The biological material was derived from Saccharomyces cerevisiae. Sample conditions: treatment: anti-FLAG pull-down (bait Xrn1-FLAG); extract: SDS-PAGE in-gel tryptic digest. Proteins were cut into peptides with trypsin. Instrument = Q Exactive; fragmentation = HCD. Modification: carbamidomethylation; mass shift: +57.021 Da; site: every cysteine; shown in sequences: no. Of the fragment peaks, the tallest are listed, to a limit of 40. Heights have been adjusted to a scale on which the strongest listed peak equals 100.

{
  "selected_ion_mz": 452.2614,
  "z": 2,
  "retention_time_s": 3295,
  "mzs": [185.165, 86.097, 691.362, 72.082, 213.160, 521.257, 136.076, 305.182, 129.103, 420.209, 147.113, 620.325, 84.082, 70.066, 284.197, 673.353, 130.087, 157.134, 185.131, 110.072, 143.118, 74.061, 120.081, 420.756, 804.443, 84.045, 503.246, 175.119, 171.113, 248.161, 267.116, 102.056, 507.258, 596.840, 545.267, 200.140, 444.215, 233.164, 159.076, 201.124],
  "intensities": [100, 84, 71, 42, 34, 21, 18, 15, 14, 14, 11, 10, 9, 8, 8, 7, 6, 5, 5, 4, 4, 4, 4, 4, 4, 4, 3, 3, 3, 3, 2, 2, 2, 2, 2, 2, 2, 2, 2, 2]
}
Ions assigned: 185.165: a2+; 86.097: immonium L/I; 691.362: y7+; 72.082: immonium V; 213.160: b2+; 521.257: y5+; 305.182: y3+; 129.103: y1-H2O+; 420.209: y4+; 147.113: y1+; 620.325: y6+; 84.082: immonium K-NH3; 284.197: b3+; 673.353: y7-H2O+; 130.087: y1-NH3+; 157.134: int IA-CO; 185.131: int IA; 143.118: int AV-CO; 74.061: immonium T; 804.443: y8+; 503.246: y5-H2O+; 171.113: int AV; 248.161: y2+; 159.076: int GT; 201.124: int VT
Possible identities:
#1 VIAVTN[+0.9840]GTK - near certain, 99%
Formula: C39H70N10O14; Error: +1.0 ppm; Bonds covered: 8 of 8; Protein's organism: Saccharomyces cerevisiae